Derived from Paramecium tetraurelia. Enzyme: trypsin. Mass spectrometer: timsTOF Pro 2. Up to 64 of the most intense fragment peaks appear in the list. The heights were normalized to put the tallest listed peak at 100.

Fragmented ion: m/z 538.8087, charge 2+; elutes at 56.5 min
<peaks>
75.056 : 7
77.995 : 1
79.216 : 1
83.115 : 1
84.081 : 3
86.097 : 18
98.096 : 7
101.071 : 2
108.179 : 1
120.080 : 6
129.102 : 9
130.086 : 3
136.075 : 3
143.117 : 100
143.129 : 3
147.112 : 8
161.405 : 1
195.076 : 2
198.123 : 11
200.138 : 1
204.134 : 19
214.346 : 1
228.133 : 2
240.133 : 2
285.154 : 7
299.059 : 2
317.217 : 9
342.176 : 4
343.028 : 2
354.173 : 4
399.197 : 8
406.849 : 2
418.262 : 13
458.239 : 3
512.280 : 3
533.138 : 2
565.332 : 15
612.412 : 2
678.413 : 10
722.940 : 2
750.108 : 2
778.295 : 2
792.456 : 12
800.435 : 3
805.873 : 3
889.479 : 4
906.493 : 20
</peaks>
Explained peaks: y1 +K (147.112) | y2 +G (204.134) | y3 +I (317.217) | y4 +T (418.262) | y5 +F (565.332) | y6 +I (678.413) | y7 +N (792.456) | y8 +N (906.493) | b2 +[Carbamidomethyl]-IN (285.154) | b3 +N (399.197) | b4 +I (512.280) | y1-H2O (129.102) | y1-NH3 (130.086) | y8-NH3 (889.479) | a1 (143.117) | NI-CO internal (200.138) | NI internal (228.133) | NNI internal (342.176) | imm K-NH3 (84.081) | imm L/I (86.097) | imm F (120.080)
First choice: [Carbamidomethyl]-INNIFTIGK [good, 85%]
Modified residues: carbamidomethylation on the N-terminus
Formula: C49H81N13O14
Intensity explained: 78%
Backbone bonds with an ion: 8 of 8
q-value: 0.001
Observed mass: 1075.603 Da